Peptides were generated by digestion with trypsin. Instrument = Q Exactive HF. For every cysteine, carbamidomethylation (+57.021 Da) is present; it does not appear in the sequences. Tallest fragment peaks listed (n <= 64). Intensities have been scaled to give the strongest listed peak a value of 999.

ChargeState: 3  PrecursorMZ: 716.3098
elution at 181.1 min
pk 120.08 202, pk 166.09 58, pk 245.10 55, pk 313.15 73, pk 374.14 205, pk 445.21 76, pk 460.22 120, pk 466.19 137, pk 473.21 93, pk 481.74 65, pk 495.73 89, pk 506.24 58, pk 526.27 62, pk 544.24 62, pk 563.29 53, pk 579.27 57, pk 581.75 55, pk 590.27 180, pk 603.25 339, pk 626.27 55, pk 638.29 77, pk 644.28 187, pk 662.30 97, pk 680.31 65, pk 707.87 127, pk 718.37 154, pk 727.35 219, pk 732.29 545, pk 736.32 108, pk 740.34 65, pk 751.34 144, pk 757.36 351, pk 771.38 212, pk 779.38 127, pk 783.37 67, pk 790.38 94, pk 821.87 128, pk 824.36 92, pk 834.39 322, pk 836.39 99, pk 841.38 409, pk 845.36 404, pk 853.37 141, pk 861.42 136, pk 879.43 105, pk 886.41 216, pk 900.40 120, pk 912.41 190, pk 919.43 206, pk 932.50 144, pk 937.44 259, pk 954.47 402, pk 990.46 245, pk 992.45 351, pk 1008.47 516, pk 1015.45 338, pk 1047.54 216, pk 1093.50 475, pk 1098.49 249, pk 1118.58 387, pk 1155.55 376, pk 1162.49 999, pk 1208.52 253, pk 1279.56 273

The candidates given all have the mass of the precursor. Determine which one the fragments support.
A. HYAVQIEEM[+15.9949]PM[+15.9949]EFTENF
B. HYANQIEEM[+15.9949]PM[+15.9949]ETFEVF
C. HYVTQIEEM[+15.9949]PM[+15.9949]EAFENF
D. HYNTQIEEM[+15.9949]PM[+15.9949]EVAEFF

The peptide is HYNTQIEEM[+15.9949]PM[+15.9949]EVAEFF (D). Match counts for b and y ions: 1 for A, 4 for B, 1 for C and 9 for D.

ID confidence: firm, 99%
Peak labels:
y1 +F	166.09
y2 +F	313.15
b5	644.28
b6 +I	757.36
b7 +E	886.41
b8 +E	1015.45
b9 +M[+15.9949]	1162.49
b9(2+)	581.75
b14(2+)	853.37
b5-H2O	626.27
b6-NH3	740.34
b9-CH4SO	1098.49
internal EM[+15.9949]P	374.14
internal PM[+15.9949]EV	473.21
internal PM[+15.9949]EVA	544.24
imm F	120.08
Likely co-fragmented peptide: M[+15.9949]VM[+15.9949]PVPFFNVINGGSHAGNK, 3+, precursor 716.69. Ions: y5 526.27, b5 590.27, y8 727.35, b7 834.39, y10 954.47